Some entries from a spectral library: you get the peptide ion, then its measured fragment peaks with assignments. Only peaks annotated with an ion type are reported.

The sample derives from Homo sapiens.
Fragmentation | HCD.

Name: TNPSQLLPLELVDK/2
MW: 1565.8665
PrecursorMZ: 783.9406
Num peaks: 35
101.070 52 imm(Q)
147.112 73 y1
157.096 87 internal PS-CO
185.092 98 internal PS
188.102 88 a2
198.086 27 b2-H2O
199.070 42 b2-NH3
216.097 449 b2
262.139 126 y2
295.140 170 b3-H2O
313.151 266 b3
329.183 42 internal SQL
340.187 67 internal PLE
355.236 26 internal QLL
361.211 99 y3
382.174 29 b4-H2O
400.182 39 b4
426.234 277 internal PSQL
453.271 68 internal LPLE
474.296 87 y4
510.236 45 b5-H2O
511.217 45 b5-NH3
528.246 46 b5
539.318 175 internal PSQLL
624.304 50 b6-NH3
641.334 76 b6
667.884 130 y12-NH3++
676.395 484 y12++
754.420 28 b7
813.471 999 y7
926.557 508 y8
1039.634 297 y9
1167.696 146 y10
1254.724 151 y11
1351.786 293 y12
Probability correct: 99%

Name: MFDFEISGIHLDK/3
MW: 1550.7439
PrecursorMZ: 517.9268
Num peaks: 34
110.073 174 imm(H)
120.083 999 imm(F)
129.104 111 y1-H2O
130.088 89 y1-NH3
147.115 111 y1
223.158 61 internal IH-CO
235.111 853 internal FD-CO
249.127 167 internal FE-CO
251.125 973 a2
251.153 147 internal IH
262.143 159 y2
263.106 576 internal FD
277.122 246 internal FE
279.121 106 b2
308.174 28 internal GIH
366.182 32 internal HLD
374.139 28 internal DFE-H2O
375.228 128 y3
390.207 24 internal FEI
392.150 338 internal DFE
394.149 158 b3
395.209 145 internal SGIH
410.175 60 internal FDF
512.290 335 y4
539.220 93 internal FDFE
625.378 24 y5
637.337 55 y11++
682.397 293 y6
751.415 62 y7-H2O
769.431 792 y7
864.502 29 y8-H2O
882.517 441 y8
993.549 75 y9-H2O
1011.556 262 y9
Probability correct: 99%

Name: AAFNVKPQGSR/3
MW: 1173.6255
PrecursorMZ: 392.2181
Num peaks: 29
115.089 198 a2
120.083 641 imm(F)
143.084 88 b2
175.122 77 y1
186.126 105 internal NV-CO
191.120 73 internal AF-CO
214.122 32 internal NV
219.116 22 internal AF
226.122 30 internal PQ
228.174 52 internal VK
234.127 21 internal FN-CO
262.122 227 internal FN
272.649 50 y5++
319.177 47 y3
333.160 24 internal AFN
336.698 79 y6++
361.193 30 internal FNV
386.232 41 y7++
434.743 37 y8-NH3++
443.255 121 y8++
447.237 38 y4
516.791 104 y9++
526.278 30 y5-H2O
527.268 41 y5-NH3
544.292 999 y5
552.308 24 y10++
672.388 229 y6
771.458 75 y7
885.500 24 y8
Probability correct: 99%